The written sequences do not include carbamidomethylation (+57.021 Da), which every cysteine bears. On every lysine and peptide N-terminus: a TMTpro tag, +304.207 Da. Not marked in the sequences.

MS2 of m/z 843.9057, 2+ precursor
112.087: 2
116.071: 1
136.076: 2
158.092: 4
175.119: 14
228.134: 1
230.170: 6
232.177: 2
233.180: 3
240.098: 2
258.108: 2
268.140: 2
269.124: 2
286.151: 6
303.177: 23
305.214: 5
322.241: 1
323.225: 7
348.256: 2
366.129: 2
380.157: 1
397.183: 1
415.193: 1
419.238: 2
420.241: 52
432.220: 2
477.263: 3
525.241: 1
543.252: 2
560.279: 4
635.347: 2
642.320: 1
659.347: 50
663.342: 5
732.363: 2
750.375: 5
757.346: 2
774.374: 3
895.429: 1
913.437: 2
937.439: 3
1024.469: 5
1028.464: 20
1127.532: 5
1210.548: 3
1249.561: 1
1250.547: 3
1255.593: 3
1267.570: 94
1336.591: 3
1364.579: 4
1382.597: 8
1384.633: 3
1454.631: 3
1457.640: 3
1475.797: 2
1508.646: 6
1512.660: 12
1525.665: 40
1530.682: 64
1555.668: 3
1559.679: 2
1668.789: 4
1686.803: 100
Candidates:
* N[Deamidated]GWSYDVQEQR - 99%
Elemental formula: C67[13C]7H108N18[15N]2O25 | Theoretical neutral mass: 1685.7970 Da | Precursor mass error: -0.1 ppm | Cleavages seen: 10 of 10 | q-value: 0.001 | Observed mass: 1685.797 Da | Residues whose order the peaks leave open: none
Ion assignments:
y1: 175.119
y2: 303.177
y3: 432.220
y4: 560.279
y5: 659.347
y6: 774.374
y7: 937.439
y8: 1024.469
y9: 1210.548
y10: 1267.570
b1: 420.241
b2: 477.263
b3: 663.342
b4: 750.375
b5: 913.437
b6: 1028.464
b7: 1127.532
b8: 1255.593
b9: 1384.633
y1-NH3: 158.092
y2-NH3: 286.151
y3-NH3: 415.193
y4-NH3: 543.252
y5-NH3: 642.320
y6-NH3: 757.346
y10-H2O: 1249.561
y10-NH3: 1250.547
b4-H2O: 732.363
b5-H2O: 895.429
a3: 635.347
precursor: 1686.803
internal-VQ: 228.134
internal-QE-H2O: 240.098
internal-QE: 258.108
internal-SYD: 366.129
imm R-NH3: 112.087
imm Y: 136.076
tag ion: 305.214

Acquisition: This one is from Python bivittatus. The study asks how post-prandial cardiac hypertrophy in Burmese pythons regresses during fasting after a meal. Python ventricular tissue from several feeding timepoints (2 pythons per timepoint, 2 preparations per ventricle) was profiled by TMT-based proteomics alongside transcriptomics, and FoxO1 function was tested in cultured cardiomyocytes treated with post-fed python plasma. Sample conditions: material: heart ventricle tissue; mixed: pooled feeding timepoints (TMT multiplex). Proteolytic enzyme: trypsin. The data come from Q Exactive HF-X. Fragment peaks have been charge-reduced to 1+ wherever their charge could be determined.